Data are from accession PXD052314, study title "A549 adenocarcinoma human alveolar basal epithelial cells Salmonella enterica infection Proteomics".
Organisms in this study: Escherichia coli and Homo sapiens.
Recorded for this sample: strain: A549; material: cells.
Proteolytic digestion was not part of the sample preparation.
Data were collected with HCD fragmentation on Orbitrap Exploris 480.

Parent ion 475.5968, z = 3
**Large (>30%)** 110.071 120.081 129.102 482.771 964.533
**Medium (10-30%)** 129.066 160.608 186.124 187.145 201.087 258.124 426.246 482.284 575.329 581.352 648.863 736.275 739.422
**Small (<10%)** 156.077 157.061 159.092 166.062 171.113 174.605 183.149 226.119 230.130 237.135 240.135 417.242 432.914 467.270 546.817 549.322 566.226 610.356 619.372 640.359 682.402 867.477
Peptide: GAFGKPQGTVARVH (near certain)
Modifications: none; Calculated mass: 1423.7684 Da; Error: +0.1 ppm; Matched intensity: 57%; Neutral mass: 1423.769 Da; Residues the ladder does not order: G1-A2, A11-V13
Peak labels: 120.081 is F immonium | 964.533 is y9 | 482.771 is y9++ | 110.071 is H immonium | 186.124 is int GK | 648.863 is y12++ | 739.422 is y7 | 575.329 is y11++ | 129.066 is b2 | 482.284 is y4 | 581.352 is y5 | 258.124 is b3-H2O | 156.077 is y1 | 171.113 is int VA | 237.135 is y2-H2O | 682.402 is y6 | 226.119 is int PQ | 546.817 is y10++ | 432.914 is y12+++ | 867.477 is y8